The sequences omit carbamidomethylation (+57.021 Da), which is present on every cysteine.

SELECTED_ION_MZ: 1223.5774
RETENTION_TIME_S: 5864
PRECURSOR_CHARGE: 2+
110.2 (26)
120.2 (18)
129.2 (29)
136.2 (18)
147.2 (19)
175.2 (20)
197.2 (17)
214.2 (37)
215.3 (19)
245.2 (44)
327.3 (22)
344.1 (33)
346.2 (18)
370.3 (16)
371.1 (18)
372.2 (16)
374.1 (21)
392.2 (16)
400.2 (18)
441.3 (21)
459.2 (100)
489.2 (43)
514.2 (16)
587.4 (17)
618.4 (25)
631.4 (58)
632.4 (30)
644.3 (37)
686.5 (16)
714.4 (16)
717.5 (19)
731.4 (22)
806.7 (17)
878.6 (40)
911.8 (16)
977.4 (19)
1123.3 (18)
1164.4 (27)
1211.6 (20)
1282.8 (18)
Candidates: {"[-17.0265]-QYVDEFDGNIASFVFSGKPGTGK": "high, 99%"}
Modified residues: cyclisation to pyroglutamate on the N-terminus
Molecular formula: C112H160N26O36
Error: -3.5 ppm
Matched intensity: 55%
Stretches of unproven order: Q1-V3, F6-I10, S12-F13, P19-G22
Labelled peaks:
| m/z | ion |
|---|---|
| 459.2 | y(5) |
| 489.2 | b(4) |
| 878.6 | y(9) |
| 644.3 | y(7) |
| 344.1 | y(4)-H2O |
| 129.2 | y(1)-H2O |
| 1164.4 | b(10) |
| 618.4 | b(5) |
| 731.4 | y(8) |
| 441.3 | y(5)-H2O |
| 374.1 | b(3) |
| 1211.6 | y(12) |
| 977.4 | y(10) |
| 147.2 | y(1) |
| 346.2 | a(3) |
| 120.2 | imm F |
| 136.2 | imm Y |
| 1282.8 | y(13) |
| 587.4 | y(6) |
| 714.4 | y(8)-NH3 |

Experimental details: Sample details: organism: Salmonella enterica serovar Typhimurium; material: cells; medium: M9CA medium with glucose. Proteolysis: trypsin. Instrument of acquisition: Orbitrap Fusion Lumos. Fragments were measured at unit resolution, so match them within 0.5 m/z.